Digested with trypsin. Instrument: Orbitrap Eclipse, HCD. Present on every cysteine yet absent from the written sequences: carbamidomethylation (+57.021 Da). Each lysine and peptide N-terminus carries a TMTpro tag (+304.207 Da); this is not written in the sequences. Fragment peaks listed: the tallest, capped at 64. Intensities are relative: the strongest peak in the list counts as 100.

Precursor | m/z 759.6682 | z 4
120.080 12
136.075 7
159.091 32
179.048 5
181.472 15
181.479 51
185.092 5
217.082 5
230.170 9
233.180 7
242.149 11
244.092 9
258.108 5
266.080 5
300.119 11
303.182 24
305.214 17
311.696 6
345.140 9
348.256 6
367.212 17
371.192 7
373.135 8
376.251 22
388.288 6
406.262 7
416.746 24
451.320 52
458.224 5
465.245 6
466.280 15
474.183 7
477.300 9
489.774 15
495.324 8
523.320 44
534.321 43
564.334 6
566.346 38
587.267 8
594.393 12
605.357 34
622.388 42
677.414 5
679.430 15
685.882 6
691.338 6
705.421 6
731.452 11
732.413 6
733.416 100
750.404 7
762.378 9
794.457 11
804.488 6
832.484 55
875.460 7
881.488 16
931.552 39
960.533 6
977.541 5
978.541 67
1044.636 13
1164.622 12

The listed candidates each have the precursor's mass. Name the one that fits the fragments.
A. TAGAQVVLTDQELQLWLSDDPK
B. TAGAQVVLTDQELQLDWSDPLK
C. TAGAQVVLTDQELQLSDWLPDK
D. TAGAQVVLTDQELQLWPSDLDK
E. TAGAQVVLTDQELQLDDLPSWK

Selected: D, TAGAQVVLTDQELQLWPSDLDK. How many b and y ions match? 12 for A, 10 for B, 11 for C, 16 for D and 10 for E.

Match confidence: 99%
Peak labels: {"immonium W": 159.09, "int PS": 185.09, "int TD": 217.08, "int LQ": 242.15, "int DQ": 244.09, "int QE": 258.11, "int PSD": 300.12, "tag ion": 305.21, "int TDQ": 345.14, "int QEL": 371.19, "int DQE": 373.14, "b1": 406.26, "y1": 451.32, "int LTDQ": 458.22, "int TDQE": 474.18, "b2": 477.30, "y6(2+)": 489.77, "b3": 534.32, "y2": 566.35, "b4": 605.36, "y3": 679.43, "a5": 705.42, "b5": 733.42, "y4": 794.46, "a6": 804.49, "b6": 832.48, "y5": 881.49, "b7": 931.55, "y6-H2O": 960.53, "y6": 978.54, "b8": 1044.64, "y7": 1164.62}